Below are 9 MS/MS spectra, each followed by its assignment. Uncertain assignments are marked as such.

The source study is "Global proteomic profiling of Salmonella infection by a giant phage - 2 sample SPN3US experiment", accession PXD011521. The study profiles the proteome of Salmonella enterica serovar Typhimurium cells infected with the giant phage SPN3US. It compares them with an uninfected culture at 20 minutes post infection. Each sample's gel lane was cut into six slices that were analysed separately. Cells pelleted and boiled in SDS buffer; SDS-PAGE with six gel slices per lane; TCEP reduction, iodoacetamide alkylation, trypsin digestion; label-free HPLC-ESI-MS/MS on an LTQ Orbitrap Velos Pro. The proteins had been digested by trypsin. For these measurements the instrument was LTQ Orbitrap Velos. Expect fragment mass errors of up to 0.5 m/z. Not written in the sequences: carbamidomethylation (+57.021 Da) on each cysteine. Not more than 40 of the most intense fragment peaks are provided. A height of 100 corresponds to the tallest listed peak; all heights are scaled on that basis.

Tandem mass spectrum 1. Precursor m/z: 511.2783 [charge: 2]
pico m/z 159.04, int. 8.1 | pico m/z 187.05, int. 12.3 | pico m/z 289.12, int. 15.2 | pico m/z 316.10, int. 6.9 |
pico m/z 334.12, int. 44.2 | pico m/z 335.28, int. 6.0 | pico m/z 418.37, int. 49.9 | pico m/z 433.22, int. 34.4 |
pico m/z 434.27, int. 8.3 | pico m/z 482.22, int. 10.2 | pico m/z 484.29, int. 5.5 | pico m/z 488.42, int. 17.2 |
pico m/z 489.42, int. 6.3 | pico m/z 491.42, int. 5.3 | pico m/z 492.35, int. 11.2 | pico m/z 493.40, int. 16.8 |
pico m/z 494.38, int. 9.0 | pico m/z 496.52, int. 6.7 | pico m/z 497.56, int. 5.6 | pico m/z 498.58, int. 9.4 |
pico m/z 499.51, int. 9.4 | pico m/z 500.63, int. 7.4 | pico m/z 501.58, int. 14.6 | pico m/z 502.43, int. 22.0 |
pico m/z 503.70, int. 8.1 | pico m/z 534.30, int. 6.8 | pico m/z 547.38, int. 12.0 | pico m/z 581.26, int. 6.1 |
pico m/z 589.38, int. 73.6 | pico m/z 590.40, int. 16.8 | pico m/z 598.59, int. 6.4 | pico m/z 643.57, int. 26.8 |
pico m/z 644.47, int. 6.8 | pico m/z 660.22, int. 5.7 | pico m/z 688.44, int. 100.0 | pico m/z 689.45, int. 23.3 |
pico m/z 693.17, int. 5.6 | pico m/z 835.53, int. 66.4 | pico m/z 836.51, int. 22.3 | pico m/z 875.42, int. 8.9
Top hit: DAFVTDLLK
Conf.: 0.99
Modifications: none
Molecular formula: C47H76N10O15
Theoretical neutral mass: 1020.5492 Da
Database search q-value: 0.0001
Observed mass: 1020.542 Da
Labelled peaks: 159.04 is a2 | 187.05 is b2 | 316.10 is b3-H2O | 334.12 is b3 | 418.37 is y7²⁺ | 433.22 is b4 | 434.27 is b4 13C | 488.42 is y4 | 489.42 is y4 13C | 502.43 is prec-H2O²⁺ | 534.30 is b5 | 589.38 is y5 | 590.40 is y5 13C | 688.44 is y6 | 689.45 is y6 13C | 835.53 is y7 | 836.51 is y7 13C | 875.42 is b8

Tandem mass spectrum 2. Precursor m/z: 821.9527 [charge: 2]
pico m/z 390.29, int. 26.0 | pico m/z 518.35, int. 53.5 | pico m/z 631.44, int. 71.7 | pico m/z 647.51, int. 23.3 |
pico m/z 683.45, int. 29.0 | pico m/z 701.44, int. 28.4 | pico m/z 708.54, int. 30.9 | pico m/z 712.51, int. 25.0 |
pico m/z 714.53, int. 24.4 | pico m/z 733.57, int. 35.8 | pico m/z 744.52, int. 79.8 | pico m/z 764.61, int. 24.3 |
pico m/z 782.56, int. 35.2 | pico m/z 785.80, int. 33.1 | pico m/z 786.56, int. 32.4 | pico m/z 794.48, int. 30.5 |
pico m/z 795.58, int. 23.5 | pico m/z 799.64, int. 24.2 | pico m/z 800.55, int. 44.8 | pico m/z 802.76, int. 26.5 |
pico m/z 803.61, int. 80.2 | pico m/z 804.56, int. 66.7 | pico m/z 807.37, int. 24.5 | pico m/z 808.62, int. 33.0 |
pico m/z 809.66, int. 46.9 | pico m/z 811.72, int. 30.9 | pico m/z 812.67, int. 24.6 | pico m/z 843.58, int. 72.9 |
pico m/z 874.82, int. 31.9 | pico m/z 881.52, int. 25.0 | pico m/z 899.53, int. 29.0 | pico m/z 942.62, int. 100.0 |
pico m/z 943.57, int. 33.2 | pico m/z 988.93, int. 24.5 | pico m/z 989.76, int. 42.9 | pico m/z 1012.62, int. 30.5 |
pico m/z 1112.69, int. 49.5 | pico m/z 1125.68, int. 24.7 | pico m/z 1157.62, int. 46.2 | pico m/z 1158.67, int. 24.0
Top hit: TEATQGIVVILQSAGR
Conf.: 0.90
Modifications: none
Molecular formula: C70H123N21O24
Theoretical neutral mass: 1641.9050 Da
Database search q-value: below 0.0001
Observed mass: 1641.891 Da
Labelled peaks: 390.29 is y4 | 518.35 is y5 | 631.44 is y6 | 683.45 is b7-H2O | 701.44 is b7 | 744.52 is y7 | 800.55 is b8 | 843.58 is y8 | 881.52 is b9-H2O | 899.53 is b9 | 942.62 is y9 | 943.57 is y9 13C | 1012.62 is b10 | 1112.69 is y11 | 1125.68 is b11

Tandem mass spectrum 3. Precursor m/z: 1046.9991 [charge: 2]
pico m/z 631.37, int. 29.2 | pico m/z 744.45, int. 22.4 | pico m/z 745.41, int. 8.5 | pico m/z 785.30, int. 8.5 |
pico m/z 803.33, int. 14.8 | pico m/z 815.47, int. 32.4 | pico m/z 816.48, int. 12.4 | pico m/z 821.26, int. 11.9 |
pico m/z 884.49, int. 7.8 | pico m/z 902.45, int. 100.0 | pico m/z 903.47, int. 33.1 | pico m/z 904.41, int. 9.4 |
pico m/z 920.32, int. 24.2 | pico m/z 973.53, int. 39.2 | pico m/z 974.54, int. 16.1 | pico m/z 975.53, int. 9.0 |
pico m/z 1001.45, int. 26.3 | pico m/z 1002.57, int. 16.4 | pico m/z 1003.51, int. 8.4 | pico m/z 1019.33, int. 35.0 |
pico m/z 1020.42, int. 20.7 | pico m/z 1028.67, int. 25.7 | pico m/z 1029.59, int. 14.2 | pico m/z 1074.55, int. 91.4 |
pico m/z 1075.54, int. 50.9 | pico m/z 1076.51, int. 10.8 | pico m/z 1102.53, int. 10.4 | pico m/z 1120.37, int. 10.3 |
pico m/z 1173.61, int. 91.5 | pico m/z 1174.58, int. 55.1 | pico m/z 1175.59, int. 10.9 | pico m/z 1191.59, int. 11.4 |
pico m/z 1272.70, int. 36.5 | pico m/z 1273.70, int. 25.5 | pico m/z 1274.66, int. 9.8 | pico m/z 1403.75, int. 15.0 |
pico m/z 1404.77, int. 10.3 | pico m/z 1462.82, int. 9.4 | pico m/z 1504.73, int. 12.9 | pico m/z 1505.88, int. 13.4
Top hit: (+42.01)-M(+15.99)RENAEMALSSAIGEQVAK
Conf.: 0.75
Runners-up: (+42.01)-MRENAEM(+15.99)ALSSAIGEQVAK 0.15
Localization is not certain.
Observed mass: 2091.984 Da
Labelled peaks, taking the likeliest candidate: 631.37 is y6 | 744.45 is y7 | 745.41 is y7 13C | 815.47 is y8 | 816.48 is y8 13C | 884.49 is y9-H2O | 902.45 is y9 | 903.47 is y9 13C | 920.32 is b7 | 1102.53 is y11 | 1173.61 is y12 | 1174.58 is y12 13C | 1191.59 is b10 | 1504.73 is y15 | 1505.88 is y15 13C

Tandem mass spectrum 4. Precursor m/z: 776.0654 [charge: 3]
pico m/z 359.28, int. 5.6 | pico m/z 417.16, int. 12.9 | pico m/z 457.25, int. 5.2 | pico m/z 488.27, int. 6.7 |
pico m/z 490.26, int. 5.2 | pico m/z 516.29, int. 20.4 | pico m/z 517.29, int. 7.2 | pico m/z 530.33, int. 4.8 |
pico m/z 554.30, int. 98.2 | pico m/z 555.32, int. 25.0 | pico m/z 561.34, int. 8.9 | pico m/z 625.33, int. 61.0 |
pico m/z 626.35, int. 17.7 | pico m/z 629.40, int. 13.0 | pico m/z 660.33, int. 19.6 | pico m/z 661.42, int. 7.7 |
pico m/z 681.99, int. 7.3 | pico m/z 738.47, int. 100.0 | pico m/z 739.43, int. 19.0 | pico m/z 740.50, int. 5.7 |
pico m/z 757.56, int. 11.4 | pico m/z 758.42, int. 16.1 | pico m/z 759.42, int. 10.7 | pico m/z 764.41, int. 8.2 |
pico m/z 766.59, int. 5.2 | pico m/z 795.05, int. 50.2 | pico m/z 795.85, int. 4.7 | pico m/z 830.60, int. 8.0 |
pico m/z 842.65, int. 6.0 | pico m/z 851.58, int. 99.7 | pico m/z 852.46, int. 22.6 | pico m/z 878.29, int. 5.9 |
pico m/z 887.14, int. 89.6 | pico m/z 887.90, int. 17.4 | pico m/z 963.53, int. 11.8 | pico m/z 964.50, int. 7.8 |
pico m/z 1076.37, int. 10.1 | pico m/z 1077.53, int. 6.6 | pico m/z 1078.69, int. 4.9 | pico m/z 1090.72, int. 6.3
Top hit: ITDAYAENADIANLLLAPYFK
Conf.: 0.99
Modifications: none
Molecular formula: C108H164N24O33
Theoretical neutral mass: 2325.1893 Da
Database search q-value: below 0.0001
Observed mass: 2325.174 Da
Labelled peaks: 457.25 is y3 | 554.30 is y4 | 555.32 is y4 13C | 625.33 is y5 | 626.35 is y5 13C | 681.99 is b13²⁺ | 738.47 is y6 | 739.43 is y6 13C | 764.41 is b7 | 795.05 is b15²⁺ | 842.65 is b16-H2O²⁺ | 851.58 is y7 or b16²⁺ | 887.14 is b17²⁺ | 963.53 is y17²⁺ | 1090.72 is b20²⁺

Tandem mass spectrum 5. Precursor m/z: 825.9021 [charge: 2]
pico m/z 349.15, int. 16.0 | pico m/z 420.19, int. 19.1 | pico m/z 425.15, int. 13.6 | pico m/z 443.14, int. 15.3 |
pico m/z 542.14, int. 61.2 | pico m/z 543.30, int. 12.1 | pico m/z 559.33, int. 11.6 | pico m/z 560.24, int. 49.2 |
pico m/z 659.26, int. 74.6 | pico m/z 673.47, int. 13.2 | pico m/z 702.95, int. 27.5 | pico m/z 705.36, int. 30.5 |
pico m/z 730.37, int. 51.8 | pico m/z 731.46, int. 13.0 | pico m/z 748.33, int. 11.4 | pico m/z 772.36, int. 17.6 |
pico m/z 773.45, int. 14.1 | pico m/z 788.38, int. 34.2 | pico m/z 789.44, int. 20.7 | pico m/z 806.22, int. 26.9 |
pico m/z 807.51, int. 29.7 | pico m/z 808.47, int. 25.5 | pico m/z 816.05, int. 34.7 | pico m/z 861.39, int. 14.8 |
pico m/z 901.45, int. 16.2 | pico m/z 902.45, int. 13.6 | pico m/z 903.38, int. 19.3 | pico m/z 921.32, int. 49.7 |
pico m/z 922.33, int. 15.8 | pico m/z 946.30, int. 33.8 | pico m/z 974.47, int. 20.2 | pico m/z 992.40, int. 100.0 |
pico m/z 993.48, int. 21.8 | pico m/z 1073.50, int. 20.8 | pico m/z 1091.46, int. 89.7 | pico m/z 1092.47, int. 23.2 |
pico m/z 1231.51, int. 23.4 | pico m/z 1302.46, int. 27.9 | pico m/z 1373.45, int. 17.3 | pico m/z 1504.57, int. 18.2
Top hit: (-17.03)-QFTTVVADTGDIAAMK
Conf.: 0.99
Modifications: cyclisation to pyroglutamate on the N-terminus
Molecular formula: C72H115N17O25S
Theoretical neutral mass: 1649.7971 Da
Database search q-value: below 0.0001
Observed mass: 1649.790 Da
Labelled peaks: 349.15 is y3 | 420.19 is y4 | 443.14 is b4-H2O | 542.14 is b5-H2O | 543.30 is b5-H2O 13C | 560.24 is b5 | 659.26 is b6 | 705.36 is y7 | 730.37 is b7 | 731.46 is b7 13C | 806.22 is y8 | 903.38 is y9-H2O | 921.32 is y9 | 922.33 is y9 13C | 946.30 is b9 | 974.47 is y10-H2O | 992.40 is y10 | 993.48 is y10 13C | 1073.50 is y11-H2O | 1091.46 is y11 | 1092.47 is y11 13C | 1231.51 is b12 | 1302.46 is b13 | 1373.45 is b14 | 1504.57 is b15

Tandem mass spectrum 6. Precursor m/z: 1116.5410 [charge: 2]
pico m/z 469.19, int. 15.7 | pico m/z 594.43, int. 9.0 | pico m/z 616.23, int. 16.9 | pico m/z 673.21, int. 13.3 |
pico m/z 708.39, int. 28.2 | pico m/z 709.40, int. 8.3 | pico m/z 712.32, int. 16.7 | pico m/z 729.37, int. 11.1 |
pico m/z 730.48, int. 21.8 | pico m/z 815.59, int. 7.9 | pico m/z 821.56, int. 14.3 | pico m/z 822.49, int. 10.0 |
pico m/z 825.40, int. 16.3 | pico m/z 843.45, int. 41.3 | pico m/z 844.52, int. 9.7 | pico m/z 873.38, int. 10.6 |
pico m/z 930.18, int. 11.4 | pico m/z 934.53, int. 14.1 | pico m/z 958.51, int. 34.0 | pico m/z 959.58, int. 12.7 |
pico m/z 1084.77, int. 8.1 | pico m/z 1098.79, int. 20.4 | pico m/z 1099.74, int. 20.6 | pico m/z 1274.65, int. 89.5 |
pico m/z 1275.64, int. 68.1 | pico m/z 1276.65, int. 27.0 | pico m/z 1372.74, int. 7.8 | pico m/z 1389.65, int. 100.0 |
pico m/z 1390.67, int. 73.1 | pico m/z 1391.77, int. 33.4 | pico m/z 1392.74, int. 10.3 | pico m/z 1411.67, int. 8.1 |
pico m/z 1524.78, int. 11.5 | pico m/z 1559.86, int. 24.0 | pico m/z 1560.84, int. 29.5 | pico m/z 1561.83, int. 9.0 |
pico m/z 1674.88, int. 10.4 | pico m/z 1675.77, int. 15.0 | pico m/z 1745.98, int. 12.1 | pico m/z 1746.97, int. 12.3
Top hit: EMLIADGIDPNELLNSM(+15.99)AAAK
Conf.: 0.99
Modifications: oxidation on M17
Molecular formula: C94H158N24O34S2
Theoretical neutral mass: 2231.0814 Da
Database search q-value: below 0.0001
Observed mass: 2231.067 Da
Labelled peaks: 469.19 is b4-H2O | 594.43 is y6 | 708.39 is y7 | 709.40 is y7 13C | 712.32 is b7-H2O | 730.48 is b7 | 815.59 is a8 | 821.56 is y8 | 825.40 is b8-H2O | 843.45 is b8 | 844.52 is b8 13C | 873.38 is y17²⁺ | 930.18 is y18²⁺ | 934.53 is y9 | 958.51 is b9 | 959.58 is b9 13C | 1274.65 is y12 | 1275.64 is y12 13C | 1372.74 is y13-NH3 | 1389.65 is y13 | 1390.67 is y13 13C | 1411.67 is b13 | 1524.78 is b14 | 1559.86 is y15 | 1674.88 is y16 | 1745.98 is y17 | 1746.97 is y17 13C

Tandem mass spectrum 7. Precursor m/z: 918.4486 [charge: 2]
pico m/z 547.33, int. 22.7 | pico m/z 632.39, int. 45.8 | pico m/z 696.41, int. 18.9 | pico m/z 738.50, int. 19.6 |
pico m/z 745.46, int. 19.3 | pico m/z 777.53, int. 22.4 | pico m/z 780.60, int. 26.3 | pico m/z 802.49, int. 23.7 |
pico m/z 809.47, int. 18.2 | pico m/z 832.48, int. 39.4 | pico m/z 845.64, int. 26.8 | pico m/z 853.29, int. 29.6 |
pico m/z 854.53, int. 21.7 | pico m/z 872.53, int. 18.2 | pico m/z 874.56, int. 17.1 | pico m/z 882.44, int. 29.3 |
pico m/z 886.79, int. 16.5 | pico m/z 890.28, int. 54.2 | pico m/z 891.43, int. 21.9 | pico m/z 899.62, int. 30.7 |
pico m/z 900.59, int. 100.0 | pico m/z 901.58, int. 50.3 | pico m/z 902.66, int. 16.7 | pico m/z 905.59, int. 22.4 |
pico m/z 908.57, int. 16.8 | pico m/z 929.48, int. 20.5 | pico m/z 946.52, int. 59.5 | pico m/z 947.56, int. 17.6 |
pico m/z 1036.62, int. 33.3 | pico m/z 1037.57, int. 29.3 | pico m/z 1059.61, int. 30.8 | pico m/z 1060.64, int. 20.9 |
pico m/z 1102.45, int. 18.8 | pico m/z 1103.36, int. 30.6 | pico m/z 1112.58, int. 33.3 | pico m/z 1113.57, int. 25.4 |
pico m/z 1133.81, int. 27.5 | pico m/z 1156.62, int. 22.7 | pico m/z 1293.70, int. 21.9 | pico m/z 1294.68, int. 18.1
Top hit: EYLEELLNSINNQEK
Conf.: 0.90
Modifications: none
Molecular formula: C79H126N20O30
Theoretical neutral mass: 1834.8949 Da
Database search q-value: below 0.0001
Observed mass: 1834.883 Da
Labelled peaks: 632.39 is y5 | 745.46 is y6 | 777.53 is b6 | 832.48 is y7 | 872.53 is b7-H2O | 929.48 is y8-NH3 | 946.52 is y8 | 947.56 is y8 13C | 1059.61 is y9 | 1060.64 is y9 13C

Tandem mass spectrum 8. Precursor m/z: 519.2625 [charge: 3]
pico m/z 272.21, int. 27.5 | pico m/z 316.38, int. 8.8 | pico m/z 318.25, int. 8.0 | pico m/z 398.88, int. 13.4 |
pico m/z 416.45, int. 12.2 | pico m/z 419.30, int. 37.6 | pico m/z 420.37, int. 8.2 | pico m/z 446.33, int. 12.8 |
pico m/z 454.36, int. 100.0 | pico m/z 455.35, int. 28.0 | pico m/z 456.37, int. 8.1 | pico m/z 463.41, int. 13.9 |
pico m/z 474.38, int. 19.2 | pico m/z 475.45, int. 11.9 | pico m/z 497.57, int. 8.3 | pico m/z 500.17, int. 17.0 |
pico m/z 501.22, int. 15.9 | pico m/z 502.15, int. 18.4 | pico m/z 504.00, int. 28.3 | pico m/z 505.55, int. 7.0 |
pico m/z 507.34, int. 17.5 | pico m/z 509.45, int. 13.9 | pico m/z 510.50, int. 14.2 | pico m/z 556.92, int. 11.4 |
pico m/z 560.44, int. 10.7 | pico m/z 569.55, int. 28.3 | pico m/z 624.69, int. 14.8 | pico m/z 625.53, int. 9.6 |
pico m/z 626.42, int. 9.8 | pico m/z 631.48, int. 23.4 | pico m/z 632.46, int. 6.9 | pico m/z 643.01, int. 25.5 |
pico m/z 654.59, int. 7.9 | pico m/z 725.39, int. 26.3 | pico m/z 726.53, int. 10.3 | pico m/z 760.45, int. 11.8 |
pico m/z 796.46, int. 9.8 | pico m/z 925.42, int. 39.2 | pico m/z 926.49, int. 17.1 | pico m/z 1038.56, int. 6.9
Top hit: FTTFEVAELVM(+15.99)PR
Conf.: 0.99
Modifications: oxidation on M11
Molecular formula: C71H110N16O21S
Theoretical neutral mass: 1554.7752 Da
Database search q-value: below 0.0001
Observed mass: 1554.766 Da
Labelled peaks: 272.21 is y2 | 316.38 is y5²⁺ | 398.88 is b7²⁺ | 416.45 is y7²⁺ | 419.30 is y3 | 420.37 is y3 13C | 454.36 is b8-H2O²⁺ | 463.41 is b8²⁺ | 560.44 is b10-H2O²⁺ | 569.55 is b10²⁺ | 626.42 is b5 | 631.48 is y5 | 632.46 is y5 13C | 643.01 is b11²⁺ | 654.59 is y11²⁺ | 725.39 is b6 | 726.53 is b6 13C | 760.45 is y6 | 796.46 is b7 | 925.42 is b8 | 926.49 is b8 13C | 1038.56 is b9

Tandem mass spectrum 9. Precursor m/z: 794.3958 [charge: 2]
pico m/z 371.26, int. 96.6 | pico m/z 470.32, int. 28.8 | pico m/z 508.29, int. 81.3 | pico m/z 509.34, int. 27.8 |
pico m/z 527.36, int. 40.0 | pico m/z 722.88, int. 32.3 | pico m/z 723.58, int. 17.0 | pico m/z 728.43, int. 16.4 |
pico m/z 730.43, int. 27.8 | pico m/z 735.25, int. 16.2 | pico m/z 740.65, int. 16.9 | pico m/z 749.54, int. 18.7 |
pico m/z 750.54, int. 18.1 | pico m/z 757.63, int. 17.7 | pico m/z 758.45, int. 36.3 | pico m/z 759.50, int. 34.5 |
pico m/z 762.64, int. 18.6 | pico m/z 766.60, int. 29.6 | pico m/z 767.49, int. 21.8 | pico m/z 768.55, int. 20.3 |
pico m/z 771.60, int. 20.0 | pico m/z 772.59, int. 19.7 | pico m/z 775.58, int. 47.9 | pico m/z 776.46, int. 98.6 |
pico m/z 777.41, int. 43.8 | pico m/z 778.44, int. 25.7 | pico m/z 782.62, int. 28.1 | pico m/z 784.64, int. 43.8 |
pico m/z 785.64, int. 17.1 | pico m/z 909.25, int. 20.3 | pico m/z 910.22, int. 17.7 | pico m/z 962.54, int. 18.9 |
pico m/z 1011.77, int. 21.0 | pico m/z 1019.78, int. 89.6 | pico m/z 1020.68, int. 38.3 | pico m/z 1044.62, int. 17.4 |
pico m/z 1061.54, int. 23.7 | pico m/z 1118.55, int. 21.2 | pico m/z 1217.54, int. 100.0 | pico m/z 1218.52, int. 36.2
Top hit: EVEDAFEQLGVPVR
Conf.: 0.90
Modifications: none
Molecular formula: C70H110N18O24
Theoretical neutral mass: 1586.7940 Da
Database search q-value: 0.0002
Observed mass: 1586.777 Da
Labelled peaks: 371.26 is y3 | 470.32 is y4 | 527.36 is y5 | 1044.62 is y9 | 1061.54 is b9 | 1118.55 is b10 | 1217.54 is b11 | 1218.52 is b11 13C